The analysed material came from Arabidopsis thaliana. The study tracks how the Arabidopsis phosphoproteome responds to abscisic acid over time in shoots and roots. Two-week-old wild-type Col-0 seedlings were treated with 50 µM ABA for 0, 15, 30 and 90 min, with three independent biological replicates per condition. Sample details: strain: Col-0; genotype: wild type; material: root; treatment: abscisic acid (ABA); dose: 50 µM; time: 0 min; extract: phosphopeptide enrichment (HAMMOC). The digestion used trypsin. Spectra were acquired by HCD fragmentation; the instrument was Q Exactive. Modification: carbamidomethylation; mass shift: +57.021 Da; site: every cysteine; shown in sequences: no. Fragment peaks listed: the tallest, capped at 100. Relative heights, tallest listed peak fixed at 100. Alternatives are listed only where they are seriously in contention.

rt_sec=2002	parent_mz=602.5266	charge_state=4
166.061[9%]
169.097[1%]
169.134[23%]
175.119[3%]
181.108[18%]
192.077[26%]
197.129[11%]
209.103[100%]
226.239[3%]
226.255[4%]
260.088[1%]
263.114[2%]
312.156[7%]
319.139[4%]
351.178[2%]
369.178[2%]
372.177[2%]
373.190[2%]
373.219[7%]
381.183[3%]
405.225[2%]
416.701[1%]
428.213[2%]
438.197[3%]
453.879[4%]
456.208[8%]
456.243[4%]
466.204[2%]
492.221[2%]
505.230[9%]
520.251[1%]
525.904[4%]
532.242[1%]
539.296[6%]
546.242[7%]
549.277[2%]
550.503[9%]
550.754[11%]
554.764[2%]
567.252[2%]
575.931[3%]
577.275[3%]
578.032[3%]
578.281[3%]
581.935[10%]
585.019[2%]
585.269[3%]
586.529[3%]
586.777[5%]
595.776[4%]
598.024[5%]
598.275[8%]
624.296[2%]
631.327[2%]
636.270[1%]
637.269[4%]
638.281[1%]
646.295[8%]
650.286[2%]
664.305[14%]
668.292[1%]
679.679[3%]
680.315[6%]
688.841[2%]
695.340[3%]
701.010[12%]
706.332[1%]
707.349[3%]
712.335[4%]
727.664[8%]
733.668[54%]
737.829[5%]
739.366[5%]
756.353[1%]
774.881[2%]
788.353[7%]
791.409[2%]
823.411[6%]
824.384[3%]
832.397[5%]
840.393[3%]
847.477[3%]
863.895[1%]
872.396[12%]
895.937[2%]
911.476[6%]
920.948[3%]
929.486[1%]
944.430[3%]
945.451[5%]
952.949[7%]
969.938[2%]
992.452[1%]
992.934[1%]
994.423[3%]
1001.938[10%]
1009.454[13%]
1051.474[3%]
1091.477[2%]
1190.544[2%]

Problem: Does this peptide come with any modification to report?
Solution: Yes, namely oxidation on M17 and phosphorylation on S20.

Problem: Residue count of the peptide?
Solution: 23 residues in total.

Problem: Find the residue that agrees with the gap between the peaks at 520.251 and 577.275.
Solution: Delta = 57.024; match: glycine (G) (residue mass 57.021).

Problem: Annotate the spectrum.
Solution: 169.10 (PA internal); 169.13 (PV-CO internal); 175.12 (y1); 181.11 (a2); 197.13 (PV internal); 209.10 (b2); 260.09 (DGS internal); 312.16 (PVD internal); 319.14 (y5^2+); 351.18 (GGHV internal); 369.18 (PVDG internal); 372.18 (b8-H2O^2+); 373.19 (PM[Oxidation]K internal); 373.22 (y3); 381.18 (b8^2+); 405.23 (b4); 416.70 (b9^2+); 453.88 (y12^3+); 456.21 (PVDGS internal); 456.24 (y8-H3PO4^2+); 492.22 (y13^3+); 505.23 (y8^2+); 520.25 (b5); 525.90 (y14^3+); 539.30 (y5-H3PO4); 549.28 (a6); 550.50 (y21^4+); 550.75 (y21^4+ iso1); 554.76 (y9^2+); 577.28 (b6); 578.03 (parent-H3PO4^4+); 578.28 (parent-H3PO4^4+ iso1); 581.94 (y16^3+); 586.53 (parent-CH4SO^4+); 586.78 (parent-CH4SO^4+ iso1); 598.02 (parent-H2O^4+); 598.28 (parent-NH3^4+); 631.33 (y12-H3PO4^2+); 637.27 (y5); 646.30 (b7-H2O); 650.29 (b14^2+); 664.31 (b7); 668.29 (y19^3+); 680.32 (y12^2+); 688.84 (y13-H3PO4^2+); 733.67 (y21^3+); 737.83 (y13^2+); 739.37 (y14-H3PO4^2+); 756.35 (y14-CH4SO^2+); 774.88 (y15-H3PO4^2+); 788.35 (y14^2+); 823.41 (y16-H3PO4^2+); 832.40 (b9); 840.39 (y16-CH4SO^2+); 872.40 (y16^2+); 911.48 (y8-H3PO4); 944.43 (y18^2+); 945.45 (y8-CH4SO); 952.95 (y19-H3PO4^2+); 969.94 (y19-CH4SO^2+); 992.93 (y19-H2O^2+); 1001.94 (y19^2+); 1009.45 (y8); 1051.47 (y20^2+)

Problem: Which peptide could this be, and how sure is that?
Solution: AHPVDGSPATDGGHVPM[Oxidation]KPS[Phospho]PTR
P(correct): 99%